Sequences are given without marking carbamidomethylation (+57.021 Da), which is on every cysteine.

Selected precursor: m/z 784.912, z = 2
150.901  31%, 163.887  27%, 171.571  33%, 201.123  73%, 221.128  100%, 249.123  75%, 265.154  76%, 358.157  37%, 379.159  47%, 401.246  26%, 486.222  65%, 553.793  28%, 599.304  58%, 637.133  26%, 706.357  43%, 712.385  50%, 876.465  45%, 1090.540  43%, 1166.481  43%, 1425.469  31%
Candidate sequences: {"DLEQILSQYITFV": "confident"}
Calculated mass: 1567.8134 Da
Intensity explained: 65%
Bond coverage: 6 of 12
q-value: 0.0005
Residues the ladder does not order: D1-E3, S7-Y9, I10-T11, F12-V13
Ion assignments: 201.12 = a2, 221.13 = internal-TF-CO, 249.12 = internal-TF, 265.15 = y2, 358.16 = b3, 379.16 = internal-SQY, 486.22 = b4, 599.30 = b5, 712.39 = b6, 1090.54 = b9

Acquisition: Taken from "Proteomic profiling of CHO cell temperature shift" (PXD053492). Taxon: Cricetulus griseus. Experimental condition: strain: CHO-K1 (monoclonal antibody producing); material: cells; medium: SFM-II; treatment: temperature shift to 31 °C. Protease used: trypsin. Spectra from Orbitrap Eclipse, fragmentation method HCD.